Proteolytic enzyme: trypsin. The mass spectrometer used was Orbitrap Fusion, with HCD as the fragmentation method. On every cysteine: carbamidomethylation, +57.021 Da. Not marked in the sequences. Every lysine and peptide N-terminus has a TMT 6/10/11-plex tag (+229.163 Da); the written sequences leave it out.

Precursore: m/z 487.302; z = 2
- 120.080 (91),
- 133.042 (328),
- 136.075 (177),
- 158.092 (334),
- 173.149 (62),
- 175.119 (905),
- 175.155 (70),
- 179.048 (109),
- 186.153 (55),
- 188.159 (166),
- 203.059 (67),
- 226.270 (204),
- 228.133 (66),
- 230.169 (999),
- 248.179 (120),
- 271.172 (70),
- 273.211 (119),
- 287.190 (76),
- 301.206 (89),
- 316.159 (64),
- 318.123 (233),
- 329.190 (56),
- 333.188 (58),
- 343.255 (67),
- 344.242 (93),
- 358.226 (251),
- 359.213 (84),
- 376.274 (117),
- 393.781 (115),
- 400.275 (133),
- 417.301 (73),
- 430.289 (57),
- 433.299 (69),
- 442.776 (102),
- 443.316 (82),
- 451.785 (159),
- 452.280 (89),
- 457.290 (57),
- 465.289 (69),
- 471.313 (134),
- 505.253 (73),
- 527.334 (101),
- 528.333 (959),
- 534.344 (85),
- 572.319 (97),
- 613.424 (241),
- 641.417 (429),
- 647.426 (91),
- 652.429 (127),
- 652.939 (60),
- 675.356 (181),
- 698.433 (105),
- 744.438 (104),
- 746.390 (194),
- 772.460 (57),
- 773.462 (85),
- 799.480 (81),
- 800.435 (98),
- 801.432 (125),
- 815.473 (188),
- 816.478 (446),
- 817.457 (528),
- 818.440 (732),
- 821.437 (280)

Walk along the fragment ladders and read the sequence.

Precursor m/z 487.302, charge 2+, neutral mass 972.589 Da.

b-ion series, N-terminus onward, starting at 1.007 (a proton):
b1 287.190: +286.183 = G with the terminal +229.16
b2 400.275: +113.085 = L/I
b3 528.333: +128.058 = Q
b4 641.417: +113.084 = L/I
b5 698.433: +57.016 = G
b6 799.480: +101.047 = T
Last b ion to MH+ minus water: 156.11 = R

The matched peptide is GLQIGTR, calculated mass 972.592 Da. These steps cannot tell L from I.

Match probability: 0.90
Ions assigned: 158.092 is y1-NH3+ | 175.119 is y1+ | 230.169 is tag ion | 287.190 is b1+ | 316.159 is y3-NH3+ | 333.188 is y3+ | 400.275 is b2+ | 528.333 is b3+ | 613.424 is a4+ | 641.417 is b4+ | 698.433 is b5+ | 799.480 is b6+